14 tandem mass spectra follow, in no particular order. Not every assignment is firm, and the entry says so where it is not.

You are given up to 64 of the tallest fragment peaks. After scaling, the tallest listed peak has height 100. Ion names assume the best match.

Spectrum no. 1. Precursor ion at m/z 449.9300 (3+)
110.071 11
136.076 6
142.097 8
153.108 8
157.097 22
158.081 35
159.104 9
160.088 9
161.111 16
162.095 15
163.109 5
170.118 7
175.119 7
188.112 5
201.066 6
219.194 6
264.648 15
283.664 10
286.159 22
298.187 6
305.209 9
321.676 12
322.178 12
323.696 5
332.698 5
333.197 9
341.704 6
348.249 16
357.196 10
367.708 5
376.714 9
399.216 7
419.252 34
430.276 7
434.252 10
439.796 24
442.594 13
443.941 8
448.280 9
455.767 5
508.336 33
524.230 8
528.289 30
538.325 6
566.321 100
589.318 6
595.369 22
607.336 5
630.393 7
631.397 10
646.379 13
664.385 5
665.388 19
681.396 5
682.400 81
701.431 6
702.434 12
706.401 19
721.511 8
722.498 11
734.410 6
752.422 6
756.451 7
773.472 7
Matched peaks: 298.19 = y3++, 305.21 = cleaved tag, 332.70 = y4-H2O++, 333.20 = y4-H2O++ isotope, 341.70 = y4++, 419.25 = b1+, 455.77 = y6-H2O++, 508.34 = y2+, 538.33 = a2+, 566.32 = b2+, 595.37 = y3+, 664.39 = y4-H2O+, 665.39 = b3+, 682.40 = y4+, 734.41 = b4-H2O+, 752.42 = b4+
Peptide: [iTRAQ8plex]-NFVSSGK[iTRAQ8plex] at M+1
Conf.: 95%
Share of listed intensity explained: 40%; Observed mass: 1346.768 Da (M+1 peak); Residues whose order the peaks leave open: G6-K7

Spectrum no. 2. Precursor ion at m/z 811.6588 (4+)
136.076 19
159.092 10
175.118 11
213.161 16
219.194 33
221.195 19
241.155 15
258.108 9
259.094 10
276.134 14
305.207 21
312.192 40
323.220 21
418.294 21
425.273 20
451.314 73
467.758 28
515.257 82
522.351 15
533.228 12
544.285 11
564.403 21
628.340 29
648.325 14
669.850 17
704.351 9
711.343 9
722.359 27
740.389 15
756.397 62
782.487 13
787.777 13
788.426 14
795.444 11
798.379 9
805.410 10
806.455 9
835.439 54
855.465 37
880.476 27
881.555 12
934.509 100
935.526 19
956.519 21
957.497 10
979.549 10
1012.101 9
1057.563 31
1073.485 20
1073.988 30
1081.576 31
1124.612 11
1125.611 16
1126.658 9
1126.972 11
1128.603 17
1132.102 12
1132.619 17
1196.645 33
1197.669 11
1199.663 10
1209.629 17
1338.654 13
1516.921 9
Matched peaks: 136.08 = Y immonium, 175.12 = y1+, 515.26 = y5+, 628.34 = y6+, 704.35 = b5-H2O+, 722.36 = b5+, 756.40 = y7+, 835.44 = b6+, 855.47 = y8+, 934.51 = b7+, 956.52 = y9+, 1057.56 = y10+, 1081.58 = b8+, 1128.60 = y11+, 1209.63 = b9+
Peptide: [iTRAQ8plex]-SEGGSIVFQEQEGIDYAATTVQLPGGER at M+1
Conf.: 90%
Share of listed intensity explained: 40%; Observed mass: 3242.606 Da (M+1 peak); Residues whose order the peaks leave open: S1-S5, E10-A17, P24-E27

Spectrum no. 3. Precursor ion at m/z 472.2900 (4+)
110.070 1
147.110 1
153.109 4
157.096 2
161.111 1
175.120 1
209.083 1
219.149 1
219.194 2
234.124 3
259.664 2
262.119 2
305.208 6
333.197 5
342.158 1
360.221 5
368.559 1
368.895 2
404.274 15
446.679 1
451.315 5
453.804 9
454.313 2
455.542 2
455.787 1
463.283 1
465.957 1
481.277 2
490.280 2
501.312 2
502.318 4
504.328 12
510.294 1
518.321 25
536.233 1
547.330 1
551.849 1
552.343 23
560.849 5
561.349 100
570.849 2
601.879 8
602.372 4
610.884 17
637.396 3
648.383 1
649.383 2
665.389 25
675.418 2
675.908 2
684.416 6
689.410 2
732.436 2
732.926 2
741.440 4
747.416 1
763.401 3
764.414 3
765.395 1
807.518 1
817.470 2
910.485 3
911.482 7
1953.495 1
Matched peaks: 175.12 = y1+, 234.12 = internal NF-CO, 262.12 = internal NF, 453.80 = y5++, 504.33 = y6++, 518.32 = b2+, 552.34 = y7-H2O++, 561.35 = y7++, 601.88 = y8-H2O++, 602.37 = y8-NH3++, 610.88 = y8++, 637.40 = a3+, 665.39 = b3+, 675.42 = y9-H2O++, 675.91 = y9-NH3++, 684.42 = y9++, 732.44 = y10-H2O++, 732.93 = y10-NH3++, 741.44 = y10++
Peptide: [iTRAQ8plex]-VNFVNTVLSK[iTRAQ8plex]R at M+1
Conf.: 99%
Share of listed intensity explained: 69%; Observed mass: 1885.131 Da (M+1 peak); Residues whose order the peaks leave open: V7-K10

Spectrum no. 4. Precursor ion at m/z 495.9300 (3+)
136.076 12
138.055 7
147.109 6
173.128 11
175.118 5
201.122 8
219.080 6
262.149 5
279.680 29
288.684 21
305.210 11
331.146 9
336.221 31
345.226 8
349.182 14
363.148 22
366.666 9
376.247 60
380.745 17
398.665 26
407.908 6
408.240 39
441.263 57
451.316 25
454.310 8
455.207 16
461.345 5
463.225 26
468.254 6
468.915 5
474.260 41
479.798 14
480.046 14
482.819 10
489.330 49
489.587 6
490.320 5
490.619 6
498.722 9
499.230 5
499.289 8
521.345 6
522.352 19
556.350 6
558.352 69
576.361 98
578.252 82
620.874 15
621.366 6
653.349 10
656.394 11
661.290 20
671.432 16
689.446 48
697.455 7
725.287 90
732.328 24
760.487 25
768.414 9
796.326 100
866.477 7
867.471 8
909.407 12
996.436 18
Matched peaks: 173.13 = internal IS-CO, 175.12 = y1+, 201.12 = internal IS, 219.08 = internal AM[Oxidation], 262.15 = y2+, 305.21 = cleaved tag, 331.15 = y6-CH4SO++, 349.18 = y3+, 363.15 = y6++, 366.67 = y7-CH4SO++, 376.25 = b1+, 398.67 = y7++, 455.21 = y8++, 461.35 = a2+, 463.23 = y4+, 474.26 = precursor-CH4SO+++, 489.33 = b2+, 489.59 = precursor-H2O+++, 498.72 = y9++, 558.35 = b3-H2O+, 576.36 = b3+, 578.25 = y5+, 661.29 = y6-CH4SO+, 671.43 = b4-H2O+, 689.45 = b4+, 725.29 = y6+, 732.33 = y7-CH4SO+, 760.49 = b5+, 796.33 = y7+, 909.41 = y8+, 996.44 = y9+
Peptide: [iTRAQ8plex]-AISLAM[Oxidation]DNSSR at M+1
Conf.: 99%
Share of listed intensity explained: 68%; Observed mass: 1484.768 Da (M+1 peak); Residues whose order the peaks leave open: none

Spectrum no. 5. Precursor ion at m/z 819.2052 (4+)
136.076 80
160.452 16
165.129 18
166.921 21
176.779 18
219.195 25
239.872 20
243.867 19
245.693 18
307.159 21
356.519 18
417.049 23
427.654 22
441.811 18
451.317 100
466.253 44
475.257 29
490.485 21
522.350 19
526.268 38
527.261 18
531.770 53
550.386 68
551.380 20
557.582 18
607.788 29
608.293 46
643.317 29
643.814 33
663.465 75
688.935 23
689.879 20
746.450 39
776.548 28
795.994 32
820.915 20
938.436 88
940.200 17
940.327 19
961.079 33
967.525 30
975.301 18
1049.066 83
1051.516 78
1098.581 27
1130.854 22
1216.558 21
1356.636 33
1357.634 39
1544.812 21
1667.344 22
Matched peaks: 136.08 = Y immonium, 451.32 = y1+, 550.39 = y2+, 663.47 = y3+, 776.55 = y4+, 938.44 = b7+, 1051.52 = b8+, 1356.64 = b11+, 1357.63 = b11+ isotope
Peptide: [iTRAQ8plex]-ESSSDGAIYAAPLITIETESSAILVK[iTRAQ8plex]
Conf.: 90%
Share of listed intensity explained: 35%; Observed mass: 3272.792 Da; Residues whose order the peaks leave open: E1-A7, Y9-A11, P12-A22

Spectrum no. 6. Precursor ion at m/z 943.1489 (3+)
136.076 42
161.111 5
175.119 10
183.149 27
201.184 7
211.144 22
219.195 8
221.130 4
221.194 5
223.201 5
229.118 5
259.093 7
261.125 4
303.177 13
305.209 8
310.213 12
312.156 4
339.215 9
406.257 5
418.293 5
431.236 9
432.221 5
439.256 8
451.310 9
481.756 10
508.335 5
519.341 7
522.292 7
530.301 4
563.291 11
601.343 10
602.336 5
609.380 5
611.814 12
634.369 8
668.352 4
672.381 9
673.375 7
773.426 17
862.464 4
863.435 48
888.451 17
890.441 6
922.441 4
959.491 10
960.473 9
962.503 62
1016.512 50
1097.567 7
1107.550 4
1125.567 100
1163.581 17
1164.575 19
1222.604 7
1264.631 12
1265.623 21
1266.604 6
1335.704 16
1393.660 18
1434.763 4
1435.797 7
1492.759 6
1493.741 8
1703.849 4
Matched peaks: 136.08 = Y immonium, 175.12 = y1+, 183.15 = internal PI-CO, 211.14 = internal PI, 229.12 = internal ID, 261.13 = internal YP, 303.18 = y3+, 305.21 = cleaved tag, 310.21 = internal PIV, 406.26 = b1+, 431.24 = y4+, 439.26 = internal PIVQ[Deamidated], 519.34 = b2+, 530.30 = y5+, 601.34 = y6+, 634.37 = b3+, 672.38 = y7+, 773.43 = y8+, 863.44 = b5+, 888.45 = y9+, 959.49 = y10+, 962.50 = b6+, 1016.51 = y11+, 1107.55 = b7-H2O+, 1125.57 = b7+, 1163.58 = y12+, 1164.58 = y12+ isotope, 1222.60 = b8+, 1264.63 = y13+, 1335.70 = b9+, 1393.66 = y14+, 1434.76 = b10+, 1492.76 = y15+
Peptide: [iTRAQ8plex]-TIDNDVYPIVQ[Deamidated]TFGADTAAVQGAR
Conf.: 85%
Close rivals: [iTRAQ8plex]-TIDNDVYPIVQTFGADTAAVQGAR at M+1, probability 5%
A deamidated peptide is hard to tell from a heavier isotope of the unmodified one.
Share of listed intensity explained: 74%; Observed mass: 2826.425 Da; Residues whose order the peaks leave open: N4-D5, G22-A23

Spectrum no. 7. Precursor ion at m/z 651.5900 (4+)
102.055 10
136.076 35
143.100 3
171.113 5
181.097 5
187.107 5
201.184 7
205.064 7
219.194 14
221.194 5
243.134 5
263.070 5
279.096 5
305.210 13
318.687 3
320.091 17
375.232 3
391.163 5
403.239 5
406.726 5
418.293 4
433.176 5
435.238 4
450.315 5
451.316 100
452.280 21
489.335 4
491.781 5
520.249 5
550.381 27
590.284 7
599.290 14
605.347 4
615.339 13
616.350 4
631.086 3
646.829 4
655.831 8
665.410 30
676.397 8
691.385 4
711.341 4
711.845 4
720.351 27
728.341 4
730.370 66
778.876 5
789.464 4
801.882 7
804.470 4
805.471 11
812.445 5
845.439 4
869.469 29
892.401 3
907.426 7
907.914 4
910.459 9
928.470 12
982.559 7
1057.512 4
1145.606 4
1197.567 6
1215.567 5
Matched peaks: 102.06 = E immonium, 136.08 = Y immonium, 171.11 = internal LG, 205.06 = internal GM[Oxidation], 243.13 = internal LE, 263.07 = internal M[Oxidation]D, 279.10 = internal YD, 305.21 = cleaved tag, 320.09 = internal GM[Oxidation]D, 403.24 = y5-CH4SO++, 406.73 = y4++, 433.18 = internal LGM[Oxidation]D, 435.24 = y5++, 451.32 = y1+, 452.28 = b1+, 491.78 = y6++, 550.38 = y2+, 615.34 = b2+, 646.83 = precursor-H2O++++, 665.41 = y3+, 730.37 = b3+, 805.47 = y5-CH4SO+, 812.45 = y4+, 869.47 = y5+, 910.46 = b5-H2O+, 928.47 = b5+, 982.56 = y6+, 1057.51 = b6+, 1145.61 = y7+, 1197.57 = b8-H2O+, 1215.57 = b8+
Peptide: [iTRAQ8plex]-FYDPTEGTLEYLGM[Oxidation]DVK[iTRAQ8plex] at M+1
Conf.: 99%
Share of listed intensity explained: 71%; Observed mass: 2602.331 Da (M+1 peak); Residues whose order the peaks leave open: P4-T5, G7-T8, L9-E10

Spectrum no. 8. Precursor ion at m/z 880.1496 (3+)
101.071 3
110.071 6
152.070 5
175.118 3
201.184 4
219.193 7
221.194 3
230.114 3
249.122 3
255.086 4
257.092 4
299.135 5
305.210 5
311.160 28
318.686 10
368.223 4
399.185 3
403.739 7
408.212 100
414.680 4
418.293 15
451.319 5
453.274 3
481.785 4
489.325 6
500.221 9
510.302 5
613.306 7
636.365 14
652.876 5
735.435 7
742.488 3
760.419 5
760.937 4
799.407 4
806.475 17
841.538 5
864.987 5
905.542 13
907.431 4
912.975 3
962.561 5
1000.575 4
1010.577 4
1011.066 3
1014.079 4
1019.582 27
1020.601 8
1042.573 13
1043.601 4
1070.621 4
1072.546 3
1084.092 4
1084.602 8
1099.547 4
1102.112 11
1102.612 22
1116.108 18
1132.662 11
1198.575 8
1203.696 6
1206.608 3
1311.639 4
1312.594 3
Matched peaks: 101.07 = Q immonium, 110.07 = H immonium, 230.11 = internal TQ, 305.21 = cleaved tag, 408.21 = y3+, 418.29 = b1+, 489.33 = b2+, 636.37 = b3+, 735.44 = b4+, 806.48 = b5+, 841.54 = b6-CH4SO+, 905.54 = b6+, 907.43 = y8+, 962.56 = b7+, 1014.08 = b18++, 1019.58 = b8+, 1042.57 = b19++, 1116.11 = b20++, 1132.66 = b9+, 1203.70 = b10+, 1206.61 = y11+
Peptide: [iTRAQ8plex]-LAM[Oxidation]VAVGGIATQSVITGHGFP[Oxidation]YI
Conf.: 55%
Close rivals: anything else, probability 45%
Observed mass: 2637.427 Da

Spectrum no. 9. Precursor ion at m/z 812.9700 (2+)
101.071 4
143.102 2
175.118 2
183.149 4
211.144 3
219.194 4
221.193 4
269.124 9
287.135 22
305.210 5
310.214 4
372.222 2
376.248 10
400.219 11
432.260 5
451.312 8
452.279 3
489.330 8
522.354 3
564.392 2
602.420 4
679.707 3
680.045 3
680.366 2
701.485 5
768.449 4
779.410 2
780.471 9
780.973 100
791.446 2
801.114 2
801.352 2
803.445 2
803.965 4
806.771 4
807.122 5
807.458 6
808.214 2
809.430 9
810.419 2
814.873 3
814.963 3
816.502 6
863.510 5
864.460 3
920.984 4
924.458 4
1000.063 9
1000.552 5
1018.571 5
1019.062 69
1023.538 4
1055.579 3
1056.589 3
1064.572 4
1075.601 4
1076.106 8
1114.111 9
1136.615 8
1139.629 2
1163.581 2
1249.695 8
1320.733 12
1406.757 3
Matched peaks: 175.12 = y1+, 305.21 = cleaved tag, 376.25 = b1+, 489.33 = b2+, 602.42 = b3+, 701.49 = b4+, 780.97 = precursor-CH4SO++, 803.97 = precursor-H2O++, 809.43 = y7+, 816.50 = b5+, 924.46 = y8+, 1023.54 = y9+, 1136.62 = y10+, 1249.70 = y11+
Peptide: [iTRAQ8plex]-AILVN[Deamidated]IFGGIM[Oxidation]R
Conf.: 99%
Share of listed intensity explained: 38%; Observed mass: 1623.925 Da; Residues whose order the peaks leave open: I6-M11

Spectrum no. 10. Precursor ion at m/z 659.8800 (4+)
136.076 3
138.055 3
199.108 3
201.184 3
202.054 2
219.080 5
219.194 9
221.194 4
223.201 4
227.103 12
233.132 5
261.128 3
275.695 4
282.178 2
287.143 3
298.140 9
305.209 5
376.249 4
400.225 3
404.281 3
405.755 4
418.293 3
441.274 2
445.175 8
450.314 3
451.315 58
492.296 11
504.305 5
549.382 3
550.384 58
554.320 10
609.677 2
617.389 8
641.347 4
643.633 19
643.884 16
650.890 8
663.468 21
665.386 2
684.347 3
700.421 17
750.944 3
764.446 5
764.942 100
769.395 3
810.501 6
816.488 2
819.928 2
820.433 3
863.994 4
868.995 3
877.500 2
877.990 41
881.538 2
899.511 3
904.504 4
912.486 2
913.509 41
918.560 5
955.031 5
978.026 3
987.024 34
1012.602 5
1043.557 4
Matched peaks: 199.11 = internal EP-CO, 219.08 = internal AM[Oxidation], 227.10 = internal EP, 233.13 = internal M[Oxidation]I-CO, 261.13 = internal M[Oxidation]I, 275.70 = y2++, 298.14 = internal PEA, 305.21 = cleaved tag, 376.25 = b1+, 405.76 = y4++, 441.27 = y5++, 445.18 = internal PEAM[Oxidation], 451.32 = y1+, 504.31 = b3+, 550.38 = y2+, 554.32 = y7++, 617.39 = b4+, 643.63 = precursor-CH4SO++++, 643.88 = precursor-CH4SO++++ isotope, 650.89 = b10++, 663.47 = y3+, 700.42 = b11++, 764.94 = b12++, 810.50 = y4+, 877.99 = b14++, 881.54 = y5+, 904.50 = b15-H2O++, 913.51 = b15++, 978.03 = b16-H2O++, 987.02 = b16++, 1043.56 = b17++
Peptide: [iTRAQ8plex]-AAGIPSRPVFVEPEAM[Oxidation]IVK[iTRAQ8plex] at M+1
Conf.: 99%
Share of listed intensity explained: 81%; Observed mass: 2635.491 Da (M+1 peak); Residues whose order the peaks leave open: A2-G3, P5-F10, P13-E14

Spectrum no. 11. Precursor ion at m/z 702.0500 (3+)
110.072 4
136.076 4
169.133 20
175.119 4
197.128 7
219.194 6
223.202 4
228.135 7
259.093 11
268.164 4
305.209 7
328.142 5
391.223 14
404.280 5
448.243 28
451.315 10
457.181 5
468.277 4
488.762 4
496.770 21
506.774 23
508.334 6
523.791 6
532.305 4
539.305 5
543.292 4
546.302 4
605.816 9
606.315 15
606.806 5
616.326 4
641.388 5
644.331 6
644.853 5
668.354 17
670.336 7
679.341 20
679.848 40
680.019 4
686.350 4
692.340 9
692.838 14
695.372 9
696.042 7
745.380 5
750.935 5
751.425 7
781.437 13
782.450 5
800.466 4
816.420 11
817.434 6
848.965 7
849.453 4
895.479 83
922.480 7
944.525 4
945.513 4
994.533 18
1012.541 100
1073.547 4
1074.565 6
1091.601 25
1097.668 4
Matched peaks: 136.08 = Y immonium, 169.13 = internal PV-CO, 175.12 = y1+, 197.13 = internal PV, 228.14 = internal IN, 268.16 = internal PVA, 468.28 = b1+, 506.77 = y10++, 543.29 = y5+, 644.33 = y6+, 668.35 = b3+, 696.04 = precursor-NH3+++, 745.38 = y7+, 781.44 = b4+, 816.42 = y8+, 895.48 = b5+, 994.53 = y10-H2O+, 1012.54 = y10+, 1074.57 = b7-NH3+, 1091.60 = b7+
Peptide: [iTRAQ8plex]-YAEINPVPVATTPAAER at M+1
Conf.: 99%
Share of listed intensity explained: 51%; Observed mass: 2103.128 Da (M+1 peak); Residues whose order the peaks leave open: A2-E3, P6-V7, P8-V9, P13-E16

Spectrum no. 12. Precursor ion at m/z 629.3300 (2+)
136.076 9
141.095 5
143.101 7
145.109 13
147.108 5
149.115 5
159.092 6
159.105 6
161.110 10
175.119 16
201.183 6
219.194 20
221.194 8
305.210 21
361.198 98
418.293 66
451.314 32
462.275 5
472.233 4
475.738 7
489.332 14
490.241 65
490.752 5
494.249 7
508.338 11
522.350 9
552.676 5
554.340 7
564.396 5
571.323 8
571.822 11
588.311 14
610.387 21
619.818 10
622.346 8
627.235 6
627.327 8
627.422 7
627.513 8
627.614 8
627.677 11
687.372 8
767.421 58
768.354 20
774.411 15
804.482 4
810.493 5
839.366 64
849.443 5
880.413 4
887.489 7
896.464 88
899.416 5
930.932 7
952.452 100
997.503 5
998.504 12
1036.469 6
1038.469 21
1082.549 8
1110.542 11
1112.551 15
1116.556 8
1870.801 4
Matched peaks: 136.08 = Y immonium, 159.09 = W immonium, 175.12 = y1+, 305.21 = cleaved tag, 361.20 = y2+, 418.29 = b1+, 472.23 = y3-H2O+, 489.33 = b2+, 490.24 = y3+, 619.82 = precursor-H2O++, 767.42 = b4+, 839.37 = y6+, 896.46 = b5+, 1082.55 = b6+
Peptide: [iTRAQ8plex]-LAYDEWR at M+1
Conf.: 95%
Share of listed intensity explained: 49%; Observed mass: 1256.645 Da (M+1 peak); Residues whose order the peaks leave open: Y3-D4

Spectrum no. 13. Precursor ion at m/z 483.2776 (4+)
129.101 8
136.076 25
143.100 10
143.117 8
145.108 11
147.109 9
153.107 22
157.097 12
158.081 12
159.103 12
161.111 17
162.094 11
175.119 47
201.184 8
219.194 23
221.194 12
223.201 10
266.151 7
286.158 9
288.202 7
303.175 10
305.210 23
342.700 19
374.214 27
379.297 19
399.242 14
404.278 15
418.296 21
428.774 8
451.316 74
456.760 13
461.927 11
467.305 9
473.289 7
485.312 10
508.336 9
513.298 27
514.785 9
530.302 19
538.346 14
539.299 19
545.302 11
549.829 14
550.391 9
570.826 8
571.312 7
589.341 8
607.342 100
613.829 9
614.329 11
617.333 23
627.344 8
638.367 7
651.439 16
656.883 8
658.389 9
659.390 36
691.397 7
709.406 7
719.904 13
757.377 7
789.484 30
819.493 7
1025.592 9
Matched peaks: 175.12 = y1+, 303.18 = y3+, 305.21 = cleaved tag, 374.21 = y4+, 428.77 = b5++, 473.29 = y5+, 485.31 = b6++, 530.30 = y6+, 549.83 = b7++, 607.34 = b8++, 613.83 = y13-NH3++, 614.33 = y13-NH3++ isotope, 617.33 = y7+, 656.88 = b9++, 691.40 = b10-H2O++, 719.90 = b11-H2O++
Peptide: [iTRAQ8plex]-RPQVALEDVSGVAAGR at M+1
Conf.: 99%
Share of listed intensity explained: 33%; Observed mass: 1929.081 Da (M+1 peak); Residues whose order the peaks leave open: R1-A5, A14-G15

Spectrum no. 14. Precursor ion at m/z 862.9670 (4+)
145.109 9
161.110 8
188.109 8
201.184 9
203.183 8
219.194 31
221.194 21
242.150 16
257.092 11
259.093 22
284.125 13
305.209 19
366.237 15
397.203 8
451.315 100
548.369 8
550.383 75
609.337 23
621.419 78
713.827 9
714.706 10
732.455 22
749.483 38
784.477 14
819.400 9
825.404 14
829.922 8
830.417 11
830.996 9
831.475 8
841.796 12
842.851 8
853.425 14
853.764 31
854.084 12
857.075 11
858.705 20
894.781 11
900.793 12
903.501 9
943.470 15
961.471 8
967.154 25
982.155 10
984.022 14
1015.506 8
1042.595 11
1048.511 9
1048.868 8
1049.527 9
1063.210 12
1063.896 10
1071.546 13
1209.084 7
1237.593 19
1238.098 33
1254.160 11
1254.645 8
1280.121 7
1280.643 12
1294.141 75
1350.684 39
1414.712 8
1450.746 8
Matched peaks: 242.15 = internal LQ, 305.21 = cleaved tag, 451.32 = y1+, 550.38 = y2+, 621.42 = y3+, 732.46 = y4-NH3+, 749.48 = y4+, 825.40 = b18+++, 858.71 = precursor-NH3++++, 900.79 = b20+++, 943.47 = b21+++, 967.15 = b22+++, 984.02 = b13++, 1209.08 = b17++, 1237.59 = b18++, 1238.10 = b18++ isotope, 1254.16 = y18++, 1294.14 = b19++, 1350.68 = b20++, 1414.71 = b21++
Peptide: STSFSK[iTRAQ8plex]GDADFSK[iTRAQ8plex]YGDDGILQAVK[iTRAQ8plex]
Conf.: 90%
Share of listed intensity explained: 55%; Observed mass: 3447.839 Da; Residues whose order the peaks leave open: S1-K6, G7-K13, Y14-D17

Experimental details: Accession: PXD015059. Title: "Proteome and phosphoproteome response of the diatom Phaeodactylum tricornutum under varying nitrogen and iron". The sample originates from Phaeodactylum tricornutum. Protease for the digest: trypsin. Source instrument: LTQ Orbitrap Velos.